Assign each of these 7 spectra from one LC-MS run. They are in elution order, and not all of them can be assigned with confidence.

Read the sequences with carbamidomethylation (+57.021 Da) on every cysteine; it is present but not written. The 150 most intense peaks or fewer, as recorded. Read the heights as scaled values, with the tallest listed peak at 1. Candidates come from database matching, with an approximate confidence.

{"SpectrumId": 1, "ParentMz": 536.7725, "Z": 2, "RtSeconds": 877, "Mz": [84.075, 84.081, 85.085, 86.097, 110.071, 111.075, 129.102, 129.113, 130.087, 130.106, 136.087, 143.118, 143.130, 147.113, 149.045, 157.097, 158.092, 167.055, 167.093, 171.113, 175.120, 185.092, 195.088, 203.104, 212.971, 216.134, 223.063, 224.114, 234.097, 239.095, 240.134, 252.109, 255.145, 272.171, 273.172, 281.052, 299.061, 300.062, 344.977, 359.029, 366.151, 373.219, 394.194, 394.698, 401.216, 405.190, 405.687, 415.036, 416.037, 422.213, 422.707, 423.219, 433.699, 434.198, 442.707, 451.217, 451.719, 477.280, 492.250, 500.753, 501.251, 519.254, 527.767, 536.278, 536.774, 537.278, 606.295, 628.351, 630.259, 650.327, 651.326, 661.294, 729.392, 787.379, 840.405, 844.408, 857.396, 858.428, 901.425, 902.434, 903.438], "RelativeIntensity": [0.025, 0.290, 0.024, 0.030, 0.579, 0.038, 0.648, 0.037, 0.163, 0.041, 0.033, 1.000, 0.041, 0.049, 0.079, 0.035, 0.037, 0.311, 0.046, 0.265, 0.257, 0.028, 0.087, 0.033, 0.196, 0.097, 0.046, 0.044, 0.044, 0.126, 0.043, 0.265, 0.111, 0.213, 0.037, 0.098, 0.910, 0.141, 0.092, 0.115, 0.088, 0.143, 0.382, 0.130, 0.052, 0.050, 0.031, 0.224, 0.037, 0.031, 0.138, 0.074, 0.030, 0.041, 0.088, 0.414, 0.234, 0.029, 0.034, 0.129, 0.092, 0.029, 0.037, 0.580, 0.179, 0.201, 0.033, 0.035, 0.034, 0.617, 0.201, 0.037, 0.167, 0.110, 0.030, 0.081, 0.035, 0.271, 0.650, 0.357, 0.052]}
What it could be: {"AVGGHNYTPR via the M+1 peak": "high"}
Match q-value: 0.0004 | Protein match: Piwi (DPMN_150059, A0A9D4J1P3) | Measured neutral mass: 1071.530 Da (M+1 peak)
Peak annotations: a2 = 143.118; y8 = 901.425; internal-VG-CO = 129.102; y5 = 650.327; imm(H) = 110.071; y8++ = 451.217; y6++ = 394.194; y8 isotope = 902.434; internal-HN = 252.109; b2 = 171.113; y1 = 175.120; y8++ isotope = 451.719; y2 = 272.171; y5 isotope = 651.326; y3 = 373.219; y7++ = 422.707; y6++ isotope = 394.698; y9++ = 500.753; y2-NH3 = 255.145; y6 = 787.379; y9++ isotope = 501.251; internal-GGHN = 366.151; y8-NH3++ = 442.707; internal-GH = 195.088; y7 = 844.408; y8 2nd isotope = 903.438; internal-GH-CO = 167.093; internal-HN-CO = 224.114; internal-VG-CO isotope = 130.106; imm(H) isotope = 111.075; imm(R) = 129.113; y1-NH3 = 158.092; y2 isotope = 273.172; internal-VG = 157.097; b5 = 422.213; y4-NH3 = 519.254

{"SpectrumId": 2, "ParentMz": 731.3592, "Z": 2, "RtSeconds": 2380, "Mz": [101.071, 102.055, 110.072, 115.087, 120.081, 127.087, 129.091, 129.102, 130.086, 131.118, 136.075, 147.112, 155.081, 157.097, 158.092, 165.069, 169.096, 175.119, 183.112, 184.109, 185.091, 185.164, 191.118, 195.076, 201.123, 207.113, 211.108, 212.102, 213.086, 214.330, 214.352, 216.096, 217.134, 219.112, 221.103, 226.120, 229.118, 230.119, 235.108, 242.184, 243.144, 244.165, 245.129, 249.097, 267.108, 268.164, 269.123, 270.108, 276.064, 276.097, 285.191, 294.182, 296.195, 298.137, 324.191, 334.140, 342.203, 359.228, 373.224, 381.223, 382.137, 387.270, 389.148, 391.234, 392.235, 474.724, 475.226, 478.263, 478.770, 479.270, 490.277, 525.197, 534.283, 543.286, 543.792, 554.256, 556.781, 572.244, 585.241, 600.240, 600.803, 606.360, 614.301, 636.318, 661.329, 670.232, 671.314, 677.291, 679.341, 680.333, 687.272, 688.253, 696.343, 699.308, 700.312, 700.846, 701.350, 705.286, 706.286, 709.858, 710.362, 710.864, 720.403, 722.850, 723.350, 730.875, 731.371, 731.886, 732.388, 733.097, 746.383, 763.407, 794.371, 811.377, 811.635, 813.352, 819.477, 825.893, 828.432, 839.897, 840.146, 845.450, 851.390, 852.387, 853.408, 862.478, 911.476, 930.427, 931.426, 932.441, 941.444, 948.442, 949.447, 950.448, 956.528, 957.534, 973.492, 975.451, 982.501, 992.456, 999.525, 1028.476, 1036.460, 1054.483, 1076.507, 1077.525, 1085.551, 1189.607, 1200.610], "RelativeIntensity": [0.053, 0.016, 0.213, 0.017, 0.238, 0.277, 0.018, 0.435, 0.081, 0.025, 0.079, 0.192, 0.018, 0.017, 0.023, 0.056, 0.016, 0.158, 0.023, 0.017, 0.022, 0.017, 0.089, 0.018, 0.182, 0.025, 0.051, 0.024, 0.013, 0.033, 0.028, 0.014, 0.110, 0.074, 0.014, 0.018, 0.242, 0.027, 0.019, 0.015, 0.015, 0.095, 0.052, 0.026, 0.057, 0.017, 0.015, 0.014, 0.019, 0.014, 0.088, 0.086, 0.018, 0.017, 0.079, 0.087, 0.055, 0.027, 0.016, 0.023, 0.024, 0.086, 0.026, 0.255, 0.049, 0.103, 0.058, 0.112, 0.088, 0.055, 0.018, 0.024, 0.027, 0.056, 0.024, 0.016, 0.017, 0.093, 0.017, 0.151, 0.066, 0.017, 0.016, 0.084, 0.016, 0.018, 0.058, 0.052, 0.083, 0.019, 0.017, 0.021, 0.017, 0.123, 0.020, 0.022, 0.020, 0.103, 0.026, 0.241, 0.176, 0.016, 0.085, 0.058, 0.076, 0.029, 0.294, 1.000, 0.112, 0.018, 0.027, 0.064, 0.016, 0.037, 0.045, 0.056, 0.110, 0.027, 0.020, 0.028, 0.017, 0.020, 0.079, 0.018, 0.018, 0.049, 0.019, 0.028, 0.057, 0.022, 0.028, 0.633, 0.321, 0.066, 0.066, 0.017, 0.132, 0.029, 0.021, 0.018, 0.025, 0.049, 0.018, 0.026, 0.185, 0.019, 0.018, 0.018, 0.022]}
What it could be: {"FADEHVNK(carb)SPFK": "fairly high"}
Error: -0.7 ppm | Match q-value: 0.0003 | Protein match: Uncharacterized protein (DPMN_118122, A0A9D4JN80) | Measured neutral mass: 1460.704 Da
Peak annotations: y1-H2O = 129.102; y3 = 391.234; imm(F) = 120.081; imm(H) = 110.072; y1 = 147.112; b5 = 600.240; b6 = 699.308; y4 = 478.263; a5 = 572.244; a2 = 191.118; b3 = 334.140; y2 = 294.182; y1-NH3 = 130.086; p-NH3++ isotope = 723.350; b2 = 219.112; y6 = 763.407; p-NH3++ = 722.850; a6 = 671.314; b7 = 813.352; y4 isotope = 479.270; y7 = 862.478; y3 isotope = 392.235; y6-NH3 = 746.383; y8 = 999.525; internal-DEH = 382.137; y8-NH3 = 982.501; y7-NH3 = 845.450; b6 isotope = 700.312; imm(E) = 102.055; y3-H2O = 373.224

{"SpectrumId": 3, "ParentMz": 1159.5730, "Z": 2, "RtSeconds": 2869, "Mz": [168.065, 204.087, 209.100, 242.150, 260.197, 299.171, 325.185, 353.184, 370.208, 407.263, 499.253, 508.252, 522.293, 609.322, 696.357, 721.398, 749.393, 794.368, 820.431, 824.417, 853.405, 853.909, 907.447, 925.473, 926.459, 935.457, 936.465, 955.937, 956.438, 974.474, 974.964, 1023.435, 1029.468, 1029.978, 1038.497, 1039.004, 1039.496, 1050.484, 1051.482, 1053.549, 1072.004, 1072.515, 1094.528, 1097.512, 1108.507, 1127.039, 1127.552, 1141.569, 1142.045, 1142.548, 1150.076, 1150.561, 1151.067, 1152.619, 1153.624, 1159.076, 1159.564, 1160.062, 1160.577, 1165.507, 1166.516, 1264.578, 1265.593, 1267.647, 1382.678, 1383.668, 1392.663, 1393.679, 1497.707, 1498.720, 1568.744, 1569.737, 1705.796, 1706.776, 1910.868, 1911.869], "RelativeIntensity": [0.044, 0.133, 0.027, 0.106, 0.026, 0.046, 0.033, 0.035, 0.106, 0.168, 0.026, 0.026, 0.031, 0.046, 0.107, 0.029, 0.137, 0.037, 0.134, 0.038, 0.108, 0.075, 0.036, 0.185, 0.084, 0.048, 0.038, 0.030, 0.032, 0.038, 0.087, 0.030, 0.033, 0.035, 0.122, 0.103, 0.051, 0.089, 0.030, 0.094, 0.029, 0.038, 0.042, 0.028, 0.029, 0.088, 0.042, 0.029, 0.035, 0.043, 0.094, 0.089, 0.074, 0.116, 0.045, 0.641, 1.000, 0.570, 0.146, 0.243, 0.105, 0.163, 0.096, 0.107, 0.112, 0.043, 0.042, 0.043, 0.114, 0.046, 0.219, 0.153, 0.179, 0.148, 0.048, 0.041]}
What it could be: {"LQGALEHADDDVKTQSSDFIK via the M+1 peak": "high"}
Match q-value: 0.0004 | Protein match: Inverted formin-2 (DPMN_113086, A0A9D4QQH9) | Measured neutral mass: 2317.131 Da (M+1 peak)
Peak annotations: b11 = 1165.507; y14 = 1568.744; y15 = 1705.796; y3 = 407.263; b12 = 1264.578; y14 isotope = 1569.737; b7 = 749.393; b8 = 820.431; y19++ = 1038.497; y10 = 1152.619; y13 = 1497.707; y12 = 1382.678; y15++ = 853.405; y6 = 696.357; y11 = 1267.647; b4 = 370.208; b2 = 242.150; b11 isotope = 1166.516; y19++ isotope = 1039.004; y9 = 1053.549; b10 = 1050.484; p-NH3++ = 1150.561; y15++ isotope = 853.909; p-NH3++ isotope = 1151.067; b9 = 935.457; b18 = 1910.868; b3 = 299.171; y13 isotope = 1498.720; y5 = 609.322; y10 isotope = 1153.624; b13 = 1392.663; b18 isotope = 1911.869; b9 isotope = 936.465; y17++ = 974.474; y7 = 824.417; y8-H2O = 907.447; b19++ isotope = 1029.978; b4-NH3 = 353.184; b19++ = 1029.468; b18++ isotope = 956.438; y4 = 522.293; b10 isotope = 1051.482; b18++ = 955.937; a7 = 721.398; y2 = 260.197

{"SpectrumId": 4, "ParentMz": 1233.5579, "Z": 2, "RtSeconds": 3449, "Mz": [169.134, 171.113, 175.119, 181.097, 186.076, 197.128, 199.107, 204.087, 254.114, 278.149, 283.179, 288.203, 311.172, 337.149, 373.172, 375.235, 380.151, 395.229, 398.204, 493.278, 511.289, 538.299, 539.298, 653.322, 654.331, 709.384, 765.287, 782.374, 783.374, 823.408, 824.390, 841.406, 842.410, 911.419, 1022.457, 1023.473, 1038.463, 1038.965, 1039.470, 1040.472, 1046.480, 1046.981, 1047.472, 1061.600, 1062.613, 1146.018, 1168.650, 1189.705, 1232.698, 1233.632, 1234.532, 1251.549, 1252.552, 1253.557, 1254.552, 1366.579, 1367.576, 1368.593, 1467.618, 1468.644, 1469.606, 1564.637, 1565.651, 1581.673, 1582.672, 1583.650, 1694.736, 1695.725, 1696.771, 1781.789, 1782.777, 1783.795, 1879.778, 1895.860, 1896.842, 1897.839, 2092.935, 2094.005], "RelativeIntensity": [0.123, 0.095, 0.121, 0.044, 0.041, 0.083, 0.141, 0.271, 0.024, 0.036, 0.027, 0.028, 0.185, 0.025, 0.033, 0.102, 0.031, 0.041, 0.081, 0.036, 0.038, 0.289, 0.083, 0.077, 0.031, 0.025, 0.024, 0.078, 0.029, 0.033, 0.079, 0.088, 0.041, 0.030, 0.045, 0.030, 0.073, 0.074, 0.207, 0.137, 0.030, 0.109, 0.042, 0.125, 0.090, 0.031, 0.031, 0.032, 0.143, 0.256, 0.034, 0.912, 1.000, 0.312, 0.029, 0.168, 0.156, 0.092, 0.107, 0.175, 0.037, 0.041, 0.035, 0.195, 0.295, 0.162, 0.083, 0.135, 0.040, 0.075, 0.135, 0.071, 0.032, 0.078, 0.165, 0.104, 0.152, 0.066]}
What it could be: {"SSPTPVN(deam)SLNTDPDQEEDYSLR via the M+1 peak": "medium", "SSPTPVNSLN(deam)TDPDQEEDYSLR via the M+1 peak": "very low"}
Measured neutral mass: 2465.101 Da (M+1 peak)
Peak annotations for the first candidate: y10 isotope = 1252.552; y10 = 1251.549; y10 2nd isotope = 1253.557; y13 isotope = 1582.672; y4 = 538.299; y8 = 1039.470; y13 = 1581.673; y11 = 1366.579; y11 isotope = 1367.576; y18 = 2092.935; internal-PT = 199.107; y8 isotope = 1040.472; internal-PV-CO = 169.134; y1 = 175.119; y18++ = 1046.981; y12 = 1467.618; y3 = 375.235; internal-PT-CO = 171.113; y14 = 1694.736; internal-PV = 197.128; y4 isotope = 539.298; y6 = 782.374; y5 = 653.322; y15 = 1781.789; y18-NH3++ isotope = 1038.965; y18-NH3++ = 1038.463; internal-PT-H2O = 181.097; internal-PTPV = 395.229; y13-NH3 = 1564.637; y13-NH3 isotope = 1565.651; b4 = 373.172; y16-NH3 = 1879.778; y5 isotope = 654.331; y20++ = 1146.018; y7 = 911.419; y10 3rd isotope = 1254.552; y6 isotope = 783.374; y2 = 288.203; b3-H2O = 254.114

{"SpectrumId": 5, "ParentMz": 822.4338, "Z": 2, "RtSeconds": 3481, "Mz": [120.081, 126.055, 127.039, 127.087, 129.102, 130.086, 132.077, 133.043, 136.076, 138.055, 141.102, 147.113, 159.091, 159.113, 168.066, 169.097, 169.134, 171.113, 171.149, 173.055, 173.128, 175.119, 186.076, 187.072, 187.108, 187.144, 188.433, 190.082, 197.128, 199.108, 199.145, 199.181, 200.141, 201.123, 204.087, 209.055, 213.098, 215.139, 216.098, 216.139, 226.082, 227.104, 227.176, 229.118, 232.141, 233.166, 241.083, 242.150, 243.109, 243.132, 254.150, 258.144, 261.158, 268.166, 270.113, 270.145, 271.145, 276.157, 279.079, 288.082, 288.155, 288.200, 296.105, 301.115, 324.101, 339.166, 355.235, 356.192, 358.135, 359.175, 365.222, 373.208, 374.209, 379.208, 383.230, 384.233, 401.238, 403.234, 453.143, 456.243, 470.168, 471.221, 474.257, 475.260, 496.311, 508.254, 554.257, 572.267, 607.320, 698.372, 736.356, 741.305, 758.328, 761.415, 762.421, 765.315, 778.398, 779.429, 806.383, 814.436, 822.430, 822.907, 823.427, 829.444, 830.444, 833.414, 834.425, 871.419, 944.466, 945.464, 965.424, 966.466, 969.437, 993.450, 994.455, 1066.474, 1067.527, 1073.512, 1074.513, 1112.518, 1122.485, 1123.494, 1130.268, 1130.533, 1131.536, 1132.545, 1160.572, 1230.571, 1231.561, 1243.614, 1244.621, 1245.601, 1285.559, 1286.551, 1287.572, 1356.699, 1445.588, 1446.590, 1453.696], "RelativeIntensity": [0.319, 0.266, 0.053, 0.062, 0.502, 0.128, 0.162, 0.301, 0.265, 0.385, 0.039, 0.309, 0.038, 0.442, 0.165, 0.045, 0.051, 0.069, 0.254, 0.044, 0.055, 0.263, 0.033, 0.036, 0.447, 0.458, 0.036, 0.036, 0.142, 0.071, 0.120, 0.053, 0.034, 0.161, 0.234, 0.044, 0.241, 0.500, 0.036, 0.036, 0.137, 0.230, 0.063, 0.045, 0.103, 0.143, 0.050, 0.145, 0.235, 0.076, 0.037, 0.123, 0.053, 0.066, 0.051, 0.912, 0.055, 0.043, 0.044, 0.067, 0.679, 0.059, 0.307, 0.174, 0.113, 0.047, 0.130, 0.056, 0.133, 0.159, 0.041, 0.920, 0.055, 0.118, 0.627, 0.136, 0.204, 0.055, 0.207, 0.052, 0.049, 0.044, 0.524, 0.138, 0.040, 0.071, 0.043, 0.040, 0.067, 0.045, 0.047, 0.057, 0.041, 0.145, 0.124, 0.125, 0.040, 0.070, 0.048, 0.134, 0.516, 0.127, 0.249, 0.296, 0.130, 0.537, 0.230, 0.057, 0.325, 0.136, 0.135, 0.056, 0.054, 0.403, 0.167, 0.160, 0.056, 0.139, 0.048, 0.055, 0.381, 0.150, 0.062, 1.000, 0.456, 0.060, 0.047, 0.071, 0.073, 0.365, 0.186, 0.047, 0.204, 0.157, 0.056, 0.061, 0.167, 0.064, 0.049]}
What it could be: {"SVTLLGEN(deam)NQITPEK": "fairly high", "SVTLLGENN(deam)QITPEK": "very low"}
Error: +7.1 ppm | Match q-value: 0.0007 | Measured neutral mass: 1642.853 Da
Peak annotations for the first candidate: y10 = 1130.533; y3 = 373.208; b3-H2O = 270.145; b3 = 288.155; b4-H2O = 383.230; y4 = 474.257; p++ = 822.430; y1-H2O = 129.102; y10 isotope = 1131.536; b2 = 187.108; a2 = 159.113; y11 = 1243.614; y8 = 944.466; y1 = 147.113; y7 = 829.444; b4 = 401.238; y11 isotope = 1244.621; y9 = 1073.512; y4 isotope = 475.260; b4-H2O isotope = 384.233; y8 isotope = 945.464; internal-N(deam)NQ = 358.135; y7 isotope = 830.444; y1-NH3 = 130.086; y2-H2O = 258.144; y12 = 1356.699; y10 2nd isotope = 1132.545; internal-NQI = 356.192; y10-H2O = 1112.518; y3 isotope = 374.209; b3-H2O isotope = 271.145; y4-H2O = 456.243; y9 isotope = 1074.513; b2-H2O = 169.097; y6-NH3 = 698.372; internal-N(deam)NQI = 471.221; y2 = 276.157; b5-H2O = 496.311

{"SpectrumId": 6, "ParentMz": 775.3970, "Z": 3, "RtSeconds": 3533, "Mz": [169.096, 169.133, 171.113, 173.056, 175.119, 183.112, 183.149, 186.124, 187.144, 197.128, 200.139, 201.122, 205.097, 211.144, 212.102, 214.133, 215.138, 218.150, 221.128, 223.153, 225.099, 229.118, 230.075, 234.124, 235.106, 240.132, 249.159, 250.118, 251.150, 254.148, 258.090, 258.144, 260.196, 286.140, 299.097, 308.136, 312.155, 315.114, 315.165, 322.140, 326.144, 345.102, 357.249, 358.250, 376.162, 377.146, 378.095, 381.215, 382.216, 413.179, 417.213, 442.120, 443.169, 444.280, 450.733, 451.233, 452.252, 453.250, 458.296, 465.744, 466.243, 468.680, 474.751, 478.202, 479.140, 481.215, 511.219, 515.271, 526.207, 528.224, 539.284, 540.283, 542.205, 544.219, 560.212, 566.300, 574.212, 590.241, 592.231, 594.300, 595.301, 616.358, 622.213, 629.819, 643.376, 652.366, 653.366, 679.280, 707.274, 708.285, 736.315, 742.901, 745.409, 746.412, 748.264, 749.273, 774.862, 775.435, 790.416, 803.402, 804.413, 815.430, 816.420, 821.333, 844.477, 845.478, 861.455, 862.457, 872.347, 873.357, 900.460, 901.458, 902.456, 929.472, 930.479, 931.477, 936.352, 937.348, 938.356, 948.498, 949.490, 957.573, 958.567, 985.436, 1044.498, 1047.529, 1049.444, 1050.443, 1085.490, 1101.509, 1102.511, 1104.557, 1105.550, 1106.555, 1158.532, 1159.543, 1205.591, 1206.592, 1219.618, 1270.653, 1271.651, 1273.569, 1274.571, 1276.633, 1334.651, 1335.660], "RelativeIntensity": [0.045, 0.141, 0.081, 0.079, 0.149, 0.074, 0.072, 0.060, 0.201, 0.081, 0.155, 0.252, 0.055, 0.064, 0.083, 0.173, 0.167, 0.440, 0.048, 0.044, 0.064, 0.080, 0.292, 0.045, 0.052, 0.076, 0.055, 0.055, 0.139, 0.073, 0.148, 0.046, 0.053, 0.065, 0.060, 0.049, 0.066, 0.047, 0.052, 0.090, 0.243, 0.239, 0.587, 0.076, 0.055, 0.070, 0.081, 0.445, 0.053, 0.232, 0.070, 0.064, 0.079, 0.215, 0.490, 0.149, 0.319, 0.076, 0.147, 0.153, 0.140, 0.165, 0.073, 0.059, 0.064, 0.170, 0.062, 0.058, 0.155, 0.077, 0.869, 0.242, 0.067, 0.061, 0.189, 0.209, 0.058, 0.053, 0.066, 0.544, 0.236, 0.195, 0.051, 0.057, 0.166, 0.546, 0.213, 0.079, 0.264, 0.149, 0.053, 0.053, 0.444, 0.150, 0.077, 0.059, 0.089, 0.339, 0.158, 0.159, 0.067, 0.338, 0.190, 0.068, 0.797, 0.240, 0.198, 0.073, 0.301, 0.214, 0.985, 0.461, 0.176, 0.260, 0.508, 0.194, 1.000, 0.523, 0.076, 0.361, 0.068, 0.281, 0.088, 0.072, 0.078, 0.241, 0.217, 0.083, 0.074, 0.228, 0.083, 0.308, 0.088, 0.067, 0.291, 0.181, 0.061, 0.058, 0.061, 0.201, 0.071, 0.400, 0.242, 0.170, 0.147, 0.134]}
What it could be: {"AAGGSHIPVASVATGFPCGQTPLK via the M+1 peak": "high"}
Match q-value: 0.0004 | Protein match: Deoxyribose-phosphate aldolase (DPMN_040983, A0A9D4HVP5) | Measured neutral mass: 2323.169 Da (M+1 peak)
Peak annotations: y8 = 900.460; y3 = 357.249; b7 = 594.300; b11-H2O = 930.479; y8++ = 450.733; y8 isotope = 901.458; b11 = 948.498; y10 = 1104.557; b5-H2O = 326.144; y9 = 1047.529; b7 isotope = 595.301; a7 = 566.300; b10 = 861.455; b11-H2O isotope = 931.477; y8 2nd isotope = 902.456; y12 = 1276.633; b6 = 481.215; y6 = 643.376; y7 = 803.402; b9 = 790.416; b11-H2O++ = 465.744; y8++ isotope = 451.233; y4 = 458.296; b11-H2O++ isotope = 466.243; internal-PCGQ = 443.169; internal-VAS-H2O = 240.132; y3 isotope = 358.250; b10 isotope = 862.457; b11++ = 474.751; y7 isotope = 804.413; y11 = 1205.591; internal-PCGQT = 544.219; b12-H2O++ = 515.271; y11 isotope = 1206.592; y2 = 260.196; internal-PCG = 315.114; internal-VAS = 258.144

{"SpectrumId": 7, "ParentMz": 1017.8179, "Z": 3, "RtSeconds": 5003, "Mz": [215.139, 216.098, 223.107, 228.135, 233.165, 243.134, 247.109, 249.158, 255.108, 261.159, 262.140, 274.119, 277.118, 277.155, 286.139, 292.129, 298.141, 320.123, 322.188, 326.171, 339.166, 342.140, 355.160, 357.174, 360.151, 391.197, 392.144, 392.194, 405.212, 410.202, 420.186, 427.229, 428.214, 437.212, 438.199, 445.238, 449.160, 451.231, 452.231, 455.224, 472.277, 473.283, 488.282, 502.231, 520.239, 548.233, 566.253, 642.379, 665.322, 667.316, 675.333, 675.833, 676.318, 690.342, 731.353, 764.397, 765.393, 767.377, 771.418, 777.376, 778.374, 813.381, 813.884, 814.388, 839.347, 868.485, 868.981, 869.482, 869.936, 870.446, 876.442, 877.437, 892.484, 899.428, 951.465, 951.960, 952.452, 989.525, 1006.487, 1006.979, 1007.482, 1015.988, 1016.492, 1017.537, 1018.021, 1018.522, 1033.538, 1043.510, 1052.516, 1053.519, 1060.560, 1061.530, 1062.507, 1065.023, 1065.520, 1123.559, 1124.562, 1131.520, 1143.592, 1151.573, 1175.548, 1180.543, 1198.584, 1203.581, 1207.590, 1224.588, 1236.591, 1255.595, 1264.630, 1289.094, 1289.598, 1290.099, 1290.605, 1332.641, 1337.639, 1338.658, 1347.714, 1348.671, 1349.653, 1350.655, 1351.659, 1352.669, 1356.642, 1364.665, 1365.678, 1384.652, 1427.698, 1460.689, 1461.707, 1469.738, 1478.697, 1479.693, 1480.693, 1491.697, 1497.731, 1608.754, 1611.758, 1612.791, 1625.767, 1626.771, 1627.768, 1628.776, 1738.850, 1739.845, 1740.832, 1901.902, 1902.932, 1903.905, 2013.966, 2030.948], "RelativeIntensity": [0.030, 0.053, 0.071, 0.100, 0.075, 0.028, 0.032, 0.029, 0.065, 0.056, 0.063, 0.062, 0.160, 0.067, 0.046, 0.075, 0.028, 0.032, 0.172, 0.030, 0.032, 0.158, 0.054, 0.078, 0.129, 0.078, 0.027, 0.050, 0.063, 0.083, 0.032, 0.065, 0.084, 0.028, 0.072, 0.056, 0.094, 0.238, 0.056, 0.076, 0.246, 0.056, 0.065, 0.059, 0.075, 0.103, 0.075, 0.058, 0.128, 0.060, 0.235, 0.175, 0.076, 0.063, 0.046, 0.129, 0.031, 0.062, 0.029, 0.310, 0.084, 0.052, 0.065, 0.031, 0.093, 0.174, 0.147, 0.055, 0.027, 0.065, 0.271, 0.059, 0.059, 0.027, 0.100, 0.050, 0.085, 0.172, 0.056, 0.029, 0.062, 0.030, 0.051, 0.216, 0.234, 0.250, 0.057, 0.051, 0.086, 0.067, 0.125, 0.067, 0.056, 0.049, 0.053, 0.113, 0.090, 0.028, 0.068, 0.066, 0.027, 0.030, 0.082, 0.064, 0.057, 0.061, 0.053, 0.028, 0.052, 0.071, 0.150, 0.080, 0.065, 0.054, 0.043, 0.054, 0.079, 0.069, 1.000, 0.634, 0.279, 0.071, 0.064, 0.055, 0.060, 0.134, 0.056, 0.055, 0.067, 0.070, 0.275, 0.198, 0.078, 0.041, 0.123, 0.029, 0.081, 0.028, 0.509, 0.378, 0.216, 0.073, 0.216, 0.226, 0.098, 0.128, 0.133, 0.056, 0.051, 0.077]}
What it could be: {"GTNSLGDFEVQYIFEPEACKVVDEFR via the M+2 peak": "high"}
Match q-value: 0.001 | Protein match: Uncharacterized protein (DPMN_159604, A0A9D4IQV8) | Measured neutral mass: 3050.432 Da (M+2 peak)
Peak annotations: y11 = 1349.653; y11 isotope = 1350.655; y13 = 1625.767; y13 isotope = 1626.771; y11 2nd isotope = 1351.659; y12 = 1478.697; y3 = 451.231; y11++ = 675.333; y14 isotope = 1739.845; y13 2nd isotope = 1627.768; y14 = 1738.850; y12 isotope = 1479.693; y11++ isotope = 675.833; y2 = 322.188; internal-FE = 277.118; b4-H2O = 342.140; y21++ isotope = 1289.598; b4 = 360.151; y6 = 764.397; y5 = 665.322; y15 = 1901.902; y9 = 1123.559; y15++ = 951.465; internal-VQ = 228.135; y9 isotope = 1124.562; y8 = 1052.516; y21++ 2nd isotope = 1290.099; internal-VQY = 391.197; internal-EVQ = 357.174; y12 2nd isotope = 1480.693; b5-H2O = 455.224; internal-EVQY = 520.239; internal-QY = 292.129; y4 = 566.253; internal-IF-CO = 233.165; y13 3rd isotope = 1628.776; y21++ = 1289.094; y11 3rd isotope = 1352.669; internal-YI = 277.155; y8 isotope = 1053.519; y21++ 3rd isotope = 1290.605; y13++ isotope = 813.884; b3-H2O = 255.108; internal-QYI = 405.212; y7 = 892.484; y16-H2O++ = 1006.487; y3 isotope = 452.231; internal-IF = 261.159; y12-H2O = 1460.689; y11-NH3 = 1332.641; y17++ isotope = 1065.520; internal-TN = 216.098; y13++ = 813.381; y15++ isotope = 951.960; y17++ = 1065.023; internal-LGD = 286.139; y12-NH3++ = 731.353; internal-EVQ-H2O = 339.166; internal-GDF = 320.123; y6 isotope = 765.393; y13++ 2nd isotope = 814.388; internal-YI-CO = 249.158; y13-NH3 = 1608.754; internal-PEA = 298.141; internal-DFE = 392.144; y14++ = 869.936

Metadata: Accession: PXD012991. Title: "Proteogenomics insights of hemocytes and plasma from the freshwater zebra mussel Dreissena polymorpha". Taxonomy: Dreissena polymorpha. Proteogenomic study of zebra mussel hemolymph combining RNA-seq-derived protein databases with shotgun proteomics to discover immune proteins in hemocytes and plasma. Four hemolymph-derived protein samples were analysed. The enzyme used for digestion was trypsin. Mass spectrometer used: Q Exactive.